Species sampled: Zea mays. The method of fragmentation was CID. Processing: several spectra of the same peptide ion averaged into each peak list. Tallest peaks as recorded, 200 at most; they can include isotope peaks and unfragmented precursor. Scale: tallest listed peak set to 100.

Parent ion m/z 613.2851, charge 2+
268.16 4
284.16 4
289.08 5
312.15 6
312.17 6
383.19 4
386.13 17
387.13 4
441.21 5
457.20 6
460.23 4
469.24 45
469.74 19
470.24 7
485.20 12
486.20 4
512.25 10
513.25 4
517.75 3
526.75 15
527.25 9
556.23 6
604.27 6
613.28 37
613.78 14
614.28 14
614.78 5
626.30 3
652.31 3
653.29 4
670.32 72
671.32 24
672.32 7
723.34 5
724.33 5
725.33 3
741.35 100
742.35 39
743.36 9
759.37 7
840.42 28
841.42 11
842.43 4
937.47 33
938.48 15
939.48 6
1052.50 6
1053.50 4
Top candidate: (ac)-MDPVAGTAEHR [near certain, 99%]
PTMs: acetylation on the N-terminus
Chemical formula: C50H80N16O18S
Peak identities: 268.16 int PVA | 289.08 b2 | 312.15 int DPV | 312.17 y2 | 383.19 int DPVA | 386.13 b3 | 387.13 b3 iso1 | 441.21 y3 | 457.20 a4 | 460.23 y9-H2O²⁺ | 469.24 y9²⁺ | 469.74 y9²⁺ iso1 | 470.24 y9²⁺ iso2 | 485.20 b4 | 486.20 b4 iso1 | 512.25 y4 | 513.25 y4 iso1 | 517.75 y10-H2O²⁺ | 526.75 y10²⁺ | 527.25 y10²⁺ iso1 | 556.23 b5 | 604.27 p-H2O²⁺ | 613.28 p²⁺ | 613.78 p²⁺ iso1 | 614.28 p²⁺ iso2 | 614.78 p²⁺ iso3 | 652.31 y6-H2O | 653.29 y6-NH3 | 670.32 y6 | 671.32 y6 iso1 | 672.32 y6 iso2 | 723.34 y7-H2O | 724.33 y7-NH3 | 725.33 y7-NH3 iso1 | 741.35 y7 | 742.35 y7 iso1 | 743.36 y7 iso2 | 840.42 y8 | 841.42 y8 iso1 | 842.43 y8 iso2 | 937.47 y9 | 938.48 y9 iso1 | 939.48 y9 iso2 | 1052.50 y10 | 1053.50 y10 iso1